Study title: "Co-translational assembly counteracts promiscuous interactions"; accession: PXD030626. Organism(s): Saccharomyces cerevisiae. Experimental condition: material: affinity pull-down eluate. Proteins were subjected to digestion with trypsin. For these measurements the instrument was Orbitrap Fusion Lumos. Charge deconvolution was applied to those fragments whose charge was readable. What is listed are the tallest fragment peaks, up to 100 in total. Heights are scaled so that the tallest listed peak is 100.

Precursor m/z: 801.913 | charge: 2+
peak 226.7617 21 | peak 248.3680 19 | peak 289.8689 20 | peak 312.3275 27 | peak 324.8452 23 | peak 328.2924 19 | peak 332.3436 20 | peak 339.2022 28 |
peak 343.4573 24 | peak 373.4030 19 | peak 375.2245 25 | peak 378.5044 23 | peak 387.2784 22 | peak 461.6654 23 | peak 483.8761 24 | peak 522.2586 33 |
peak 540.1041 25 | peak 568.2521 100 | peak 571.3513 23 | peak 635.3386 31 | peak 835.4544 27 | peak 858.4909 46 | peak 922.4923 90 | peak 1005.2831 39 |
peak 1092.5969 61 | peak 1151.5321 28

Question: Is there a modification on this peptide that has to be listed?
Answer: Yes, this peptide has cyclisation to pyroglutamate on the N-terminus and oxidation on M11.

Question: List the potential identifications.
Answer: [-17.0265]-QWVNGLSSLIM[+15.9949]DLK
ID confidence: 99%

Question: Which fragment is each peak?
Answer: 375.2245 [y3], 522.2586 [y4], 568.2521 [b5], 635.3386 [y5], 835.4544 [y7], 858.4909 [y8-CH4SO], 922.4923 [y8], 1092.5969 [y10]